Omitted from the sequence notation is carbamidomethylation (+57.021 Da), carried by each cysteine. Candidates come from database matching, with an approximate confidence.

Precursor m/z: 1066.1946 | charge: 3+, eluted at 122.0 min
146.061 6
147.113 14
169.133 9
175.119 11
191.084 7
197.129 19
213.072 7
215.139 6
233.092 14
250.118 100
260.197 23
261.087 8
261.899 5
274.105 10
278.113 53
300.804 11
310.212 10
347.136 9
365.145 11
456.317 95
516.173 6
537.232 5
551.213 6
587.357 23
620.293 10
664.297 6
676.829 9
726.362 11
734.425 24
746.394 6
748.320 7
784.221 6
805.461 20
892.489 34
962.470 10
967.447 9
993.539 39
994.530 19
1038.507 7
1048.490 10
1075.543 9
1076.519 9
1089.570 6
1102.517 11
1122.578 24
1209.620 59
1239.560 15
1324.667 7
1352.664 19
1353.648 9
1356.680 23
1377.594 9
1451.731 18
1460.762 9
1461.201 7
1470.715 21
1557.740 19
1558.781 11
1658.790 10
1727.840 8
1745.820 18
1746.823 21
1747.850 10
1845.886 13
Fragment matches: y1 (147.113) | y2 (260.197) | y4 (456.317) | y5 (587.357) | y6 (734.425) | y7 (805.461) | y8 (892.489) | y9 (993.539) | y10 (1122.578) | y11 (1209.620) | y12 (1356.680) | y13 (1470.715) | y14 (1557.740) | y15 (1658.790) | y16 (1745.820) | b2 (278.113) | b3 (365.145) | b5 (551.213) | b6 (664.297) | b10 (1102.517) | b11 (1239.560) | b11^2+ (620.293) | b12 (1352.664) | b12^2+ (676.829) | b13 (1451.731) | b13^2+ (726.362) | y16-H2O (1727.840) | y20-H2O^2+ (1089.570) | b2-NH3 (261.087) | b3-H2O (347.136) | b7-NH3 (748.320) | a2 (250.118) | a12 (1324.667) | int(PV-CO) (169.133) | int(PV) (197.129) | int(LT) (215.139) | int(PVL) (310.212) | y16 iso1 (1746.823)
Putative peptide: NYSEGLTVHTHIVSTSNFSETSAFMPVLK - firm, 99%
Mods: none | Molecular formula: C142H218N36O46S | Monoisotopic mass: 3195.5547 Da | Measured neutral mass: 3195.562 Da | Stretches of unproven order: N1-Y2, E4-G5, T7-T10, P26-V27

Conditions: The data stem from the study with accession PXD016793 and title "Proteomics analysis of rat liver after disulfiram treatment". Sample organism: Rattus norvegicus. Sample details: strain: Sprague-Dawley; material: liver; treatment: disulfiram; dose: 100 mg/kg body weight; medium: standard diet; time: 12 weeks. Protease: trypsin. Spectra from Q Exactive, fragmentation method HCD.